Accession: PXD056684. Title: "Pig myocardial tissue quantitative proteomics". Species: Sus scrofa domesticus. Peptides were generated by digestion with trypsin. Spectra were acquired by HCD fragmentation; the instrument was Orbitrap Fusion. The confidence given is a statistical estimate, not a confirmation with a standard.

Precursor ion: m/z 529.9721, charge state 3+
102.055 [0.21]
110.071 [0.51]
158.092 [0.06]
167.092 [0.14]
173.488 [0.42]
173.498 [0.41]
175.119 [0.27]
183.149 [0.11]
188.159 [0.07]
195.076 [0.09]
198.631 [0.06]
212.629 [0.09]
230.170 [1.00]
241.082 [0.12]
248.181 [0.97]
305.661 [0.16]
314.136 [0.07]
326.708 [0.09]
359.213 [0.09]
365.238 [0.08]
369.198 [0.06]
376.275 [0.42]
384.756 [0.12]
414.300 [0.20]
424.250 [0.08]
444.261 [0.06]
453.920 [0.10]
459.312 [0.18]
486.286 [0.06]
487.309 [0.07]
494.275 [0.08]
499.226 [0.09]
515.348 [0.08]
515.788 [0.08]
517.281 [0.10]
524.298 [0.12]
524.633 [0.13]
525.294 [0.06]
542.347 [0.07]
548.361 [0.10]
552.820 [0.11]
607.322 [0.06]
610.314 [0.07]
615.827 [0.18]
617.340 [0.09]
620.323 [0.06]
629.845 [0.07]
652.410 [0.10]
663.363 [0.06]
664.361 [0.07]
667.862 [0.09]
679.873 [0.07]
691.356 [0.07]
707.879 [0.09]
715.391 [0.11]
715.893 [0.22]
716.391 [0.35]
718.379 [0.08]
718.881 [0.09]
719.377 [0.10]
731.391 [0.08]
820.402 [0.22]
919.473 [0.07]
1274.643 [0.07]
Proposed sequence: (tmt)-EFNAEVHRK(tmt) (prob. 0.99)
Formula: C65[13C]8H116N18[15N]2O19
Calculated mass: 1586.8935 Da
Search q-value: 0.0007
Precursor neutral mass: 1586.894 Da
Fragment ions: 230.170 = intact tag; 110.071 = imm(H); 376.275 = y1; 820.402 = b5; 102.055 = imm(E); 524.633 = parent-17^3+ 13C; 384.756 = y4^2+; 524.298 = parent-17^3+; 652.410 = y3-17; 359.213 = b1; 326.708 = y3-17^2+; 515.348 = y2-17; 919.473 = b6; 691.356 = b4; 620.323 = b3; 663.363 = a4